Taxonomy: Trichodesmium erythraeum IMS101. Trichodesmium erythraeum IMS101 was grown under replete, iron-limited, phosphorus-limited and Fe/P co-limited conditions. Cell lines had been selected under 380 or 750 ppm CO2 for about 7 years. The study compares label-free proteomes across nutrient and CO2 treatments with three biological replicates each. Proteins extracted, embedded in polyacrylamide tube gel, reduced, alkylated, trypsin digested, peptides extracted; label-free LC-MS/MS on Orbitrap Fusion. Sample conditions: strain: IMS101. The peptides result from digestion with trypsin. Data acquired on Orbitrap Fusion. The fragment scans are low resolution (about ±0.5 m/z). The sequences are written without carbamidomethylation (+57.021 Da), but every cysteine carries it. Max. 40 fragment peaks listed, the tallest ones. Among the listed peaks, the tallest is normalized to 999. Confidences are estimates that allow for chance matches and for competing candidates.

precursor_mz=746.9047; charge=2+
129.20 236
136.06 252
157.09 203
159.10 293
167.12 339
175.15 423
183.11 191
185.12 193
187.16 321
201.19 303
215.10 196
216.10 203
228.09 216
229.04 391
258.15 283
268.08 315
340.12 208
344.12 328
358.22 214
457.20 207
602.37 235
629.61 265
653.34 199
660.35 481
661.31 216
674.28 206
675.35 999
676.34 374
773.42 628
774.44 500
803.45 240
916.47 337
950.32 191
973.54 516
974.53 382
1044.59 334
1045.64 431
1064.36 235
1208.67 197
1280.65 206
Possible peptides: {"PSTYATVIGTIVDR": 0.90}
Modified residues: none
Calculated mass: 1491.7933 Da
Precursor error: +1.0 ppm
Explained intensity: 37%
From protein: DNA topoisomerase 1 (topA, Q11AC4)
Order taken from the database: P1-S2, T3-Y4, T6-V7, G9-D13
Annotation:
175.15: y1+
660.35: y6+
773.42: y7+
973.54: y9+
1044.59: y10+
185.12: b2+
167.12: b2-H2O+
268.08: b3-H2O+
258.15: a3+
157.09: a2+ or y1-H2O+
136.06: Y immonium
661.31: y6+ iso1
974.53: y9+ iso1